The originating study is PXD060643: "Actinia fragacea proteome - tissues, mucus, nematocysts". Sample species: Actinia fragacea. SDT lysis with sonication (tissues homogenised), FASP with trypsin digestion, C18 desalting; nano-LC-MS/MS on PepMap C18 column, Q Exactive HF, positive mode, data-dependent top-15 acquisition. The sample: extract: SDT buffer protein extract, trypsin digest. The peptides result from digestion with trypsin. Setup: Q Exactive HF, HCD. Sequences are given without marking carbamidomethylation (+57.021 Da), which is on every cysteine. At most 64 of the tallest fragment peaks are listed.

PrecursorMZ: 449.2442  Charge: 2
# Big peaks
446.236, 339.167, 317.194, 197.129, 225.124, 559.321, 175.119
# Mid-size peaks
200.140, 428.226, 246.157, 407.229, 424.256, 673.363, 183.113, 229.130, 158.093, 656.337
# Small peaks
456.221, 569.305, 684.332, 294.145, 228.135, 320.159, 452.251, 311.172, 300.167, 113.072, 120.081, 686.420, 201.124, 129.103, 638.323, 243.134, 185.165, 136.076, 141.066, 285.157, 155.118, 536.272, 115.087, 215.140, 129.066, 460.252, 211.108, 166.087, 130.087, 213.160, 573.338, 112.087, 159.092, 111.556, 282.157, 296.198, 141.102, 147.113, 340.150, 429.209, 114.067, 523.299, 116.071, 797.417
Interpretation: [-17.0265]-QLNIEAAR
How sure: 0.99
Runners-up: none in contention
Theoretical neutral mass: 896.4716 Da
Mass error: +2.5 ppm
Intensity explained: 82%
Bonds covered: 6 of 7
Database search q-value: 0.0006
Residues whose order the peaks leave open: Q1-L2
Fragment matches:
| m/z | ion |
|---|---|
| 112.087 | immonium R-NH3 |
| 158.093 | y1-NH3 |
| 175.119 | y1 |
| 197.129 | a2 |
| 200.140 | internal LN-CO |
| 215.140 | internal IE-CO |
| 225.124 | b2 |
| 228.135 | internal LN |
| 229.130 | y2-NH3 |
| 243.134 | internal IE |
| 246.157 | y2 |
| 300.167 | y3-NH3 |
| 311.172 | a3 |
| 317.194 | y3 |
| 339.167 | b3 |
| 424.256 | a4 |
| 428.226 | y4-H2O |
| 429.209 | y4-NH3 |
| 446.236 | y4 |
| 452.251 | b4 |
| 559.321 | y5 |
| 656.337 | y6-NH3 |
| 673.363 | y6 |